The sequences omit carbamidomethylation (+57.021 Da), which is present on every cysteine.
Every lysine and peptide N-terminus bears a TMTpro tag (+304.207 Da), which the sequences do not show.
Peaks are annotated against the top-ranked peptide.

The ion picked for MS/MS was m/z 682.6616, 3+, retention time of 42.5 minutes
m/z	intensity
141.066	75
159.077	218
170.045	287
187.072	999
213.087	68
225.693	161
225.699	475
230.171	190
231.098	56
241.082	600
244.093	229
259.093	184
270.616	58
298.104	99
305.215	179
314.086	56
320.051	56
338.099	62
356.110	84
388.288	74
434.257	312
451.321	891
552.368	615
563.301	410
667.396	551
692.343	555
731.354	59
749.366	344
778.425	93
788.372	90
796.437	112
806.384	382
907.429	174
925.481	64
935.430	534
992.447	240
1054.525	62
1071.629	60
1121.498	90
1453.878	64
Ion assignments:
451.321	y1 +K
552.368	y2 +T
667.396	y3 +D
796.437	y4 +E
925.481	y5 +E
1054.525	y6 +E
434.257	b1 +E
563.301	b2 +E
692.343	b3 +E
749.366	b4 +G
806.384	b5 +G
935.430	b6 +E
992.447	b7 +G
1121.498	b8 +E
778.425	y4-H2O
731.354	b4-H2O
788.372	b5-H2O
907.429	a6
159.077	internal EG-CO
187.072	internal EG
231.098	internal EE-CO
241.082	internal EE-H2O
244.093	internal EGG
259.093	internal EE
305.215	cleaved tag
Rank 1: EEEGGEGEEEDTK, probability 0.99
Calculated mass: 2044.9570 Da
Cleavages seen: 12 of 12
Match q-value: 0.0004
Order taken from the database: none

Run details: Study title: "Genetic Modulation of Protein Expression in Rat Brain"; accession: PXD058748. The biological material was derived from Rattus norvegicus. For digestion, trypsin was used. Fragmentation: HCD; instrument: Orbitrap Fusion.